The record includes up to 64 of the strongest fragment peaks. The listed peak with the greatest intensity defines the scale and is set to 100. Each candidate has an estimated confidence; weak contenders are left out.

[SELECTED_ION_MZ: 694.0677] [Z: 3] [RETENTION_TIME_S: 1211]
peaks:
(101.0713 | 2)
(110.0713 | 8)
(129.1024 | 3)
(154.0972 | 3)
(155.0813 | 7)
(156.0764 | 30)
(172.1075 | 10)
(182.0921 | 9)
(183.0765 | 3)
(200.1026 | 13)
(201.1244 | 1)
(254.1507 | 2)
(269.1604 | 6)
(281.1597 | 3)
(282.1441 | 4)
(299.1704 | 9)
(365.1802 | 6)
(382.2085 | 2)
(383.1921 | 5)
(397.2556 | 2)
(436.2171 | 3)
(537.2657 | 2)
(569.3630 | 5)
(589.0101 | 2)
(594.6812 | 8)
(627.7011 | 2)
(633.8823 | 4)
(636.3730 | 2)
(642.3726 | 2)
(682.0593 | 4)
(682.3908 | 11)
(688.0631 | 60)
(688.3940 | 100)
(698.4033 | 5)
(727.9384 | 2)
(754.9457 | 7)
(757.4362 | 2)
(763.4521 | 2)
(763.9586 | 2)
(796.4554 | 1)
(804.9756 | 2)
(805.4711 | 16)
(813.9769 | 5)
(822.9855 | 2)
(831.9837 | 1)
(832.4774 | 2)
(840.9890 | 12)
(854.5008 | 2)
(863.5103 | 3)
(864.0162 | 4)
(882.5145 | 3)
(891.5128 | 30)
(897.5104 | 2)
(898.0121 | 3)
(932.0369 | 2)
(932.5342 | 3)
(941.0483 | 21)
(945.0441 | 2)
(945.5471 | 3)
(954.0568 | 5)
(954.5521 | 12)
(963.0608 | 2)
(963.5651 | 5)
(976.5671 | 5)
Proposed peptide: QAVTATLEEKRKEKAKIH [0.99]
Neutral mass: 2079.181 Da
Cleavage: one end was not made by the enzyme
Order not shown by the fragments: K10-A15
Ions assigned: a1 at 101.0713, imm(H) at 110.0713, y1 at 156.0764, a2 at 172.1075, b2-H2O at 182.0921, b2-NH3 at 183.0765, b2 at 200.1026, VT internal at 201.1244, y2 at 269.1604, b3-H2O at 281.1597, b3-NH3 at 282.1441, b3 at 299.1704, b4-H2O at 382.2085, b4-NH3 at 383.1921, y3 at 397.2556, y9++ at 569.3630, y15+++ at 594.6812, y16+++ at 627.7011, y10++ at 633.8823, parent-H2O+++ at 688.0631, parent-NH3+++ at 688.3940, y11++ at 698.4033, y12++ at 754.9457, y13++ at 805.4711, y14-H2O++ at 831.9837, y14-NH3++ at 832.4774, y14++ at 840.9890, y15-H2O++ at 882.5145, y15++ at 891.5128, b16-H2O++ at 897.5104, b16-NH3++ at 898.0121, y16-H2O++ at 932.0369, y16-NH3++ at 932.5342, y16++ at 941.0483, b17-H2O++ at 954.0568, b17-NH3++ at 954.5521, b17++ at 963.0608, y17++ at 976.5671

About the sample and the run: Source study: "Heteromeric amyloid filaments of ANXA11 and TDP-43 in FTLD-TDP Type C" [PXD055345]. Sampled organism(s): Homo sapiens. Sample details: material: prefrontal cortex, sarkosyl-insoluble filament extract; clinical group: FTLD-TDP type C; extract: sarkosyl-insoluble, chymotrypsin digest; fraction: 3. Protease: chymotrypsin. Run on Q Exactive Plus, fragmented with HCD.